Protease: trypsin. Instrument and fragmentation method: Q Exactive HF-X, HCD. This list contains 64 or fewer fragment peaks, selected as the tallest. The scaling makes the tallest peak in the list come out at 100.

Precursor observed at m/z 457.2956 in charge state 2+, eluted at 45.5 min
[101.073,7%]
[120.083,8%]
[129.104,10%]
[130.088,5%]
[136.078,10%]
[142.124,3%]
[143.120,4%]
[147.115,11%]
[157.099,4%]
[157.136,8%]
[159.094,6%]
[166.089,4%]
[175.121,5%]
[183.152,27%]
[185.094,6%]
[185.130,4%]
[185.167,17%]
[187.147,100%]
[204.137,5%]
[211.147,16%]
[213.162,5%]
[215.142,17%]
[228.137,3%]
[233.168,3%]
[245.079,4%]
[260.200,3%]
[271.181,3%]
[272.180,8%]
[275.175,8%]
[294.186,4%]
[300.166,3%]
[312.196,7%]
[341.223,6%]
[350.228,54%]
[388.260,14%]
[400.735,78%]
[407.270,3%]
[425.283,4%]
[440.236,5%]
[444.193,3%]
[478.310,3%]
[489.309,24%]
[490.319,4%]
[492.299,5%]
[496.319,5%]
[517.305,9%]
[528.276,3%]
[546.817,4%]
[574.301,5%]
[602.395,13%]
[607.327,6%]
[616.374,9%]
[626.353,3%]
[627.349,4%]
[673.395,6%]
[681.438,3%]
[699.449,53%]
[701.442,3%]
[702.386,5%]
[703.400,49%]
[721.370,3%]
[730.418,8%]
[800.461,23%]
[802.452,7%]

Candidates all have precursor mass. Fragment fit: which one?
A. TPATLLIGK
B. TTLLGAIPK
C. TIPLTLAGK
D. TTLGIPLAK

Pick C, TIPLTLAGK. Count of matched b and y ions: 2 for A, 1 for B, 11 for C and 1 for D.

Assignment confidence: very strong
Peak labels: [(129.104, "y1-H2O"), (130.088, "y1-NH3"), (147.115, "y1"), (157.136, "internal LA-CO"), (183.152, "internal IP-CO"), (185.130, "internal LA"), (187.147, "a2"), (204.137, "y2"), (211.147, "internal IP"), (215.142, "b2"), (275.175, "y3"), (294.186, "b3-H2O"), (312.196, "b3"), (341.223, "y7-H2O(2+)"), (350.228, "y7(2+)"), (388.260, "y4"), (407.270, "b4-H2O"), (425.283, "b4"), (489.309, "y5"), (496.319, "internal PLTLA"), (602.395, "y6"), (681.438, "y7-H2O"), (699.449, "y7")]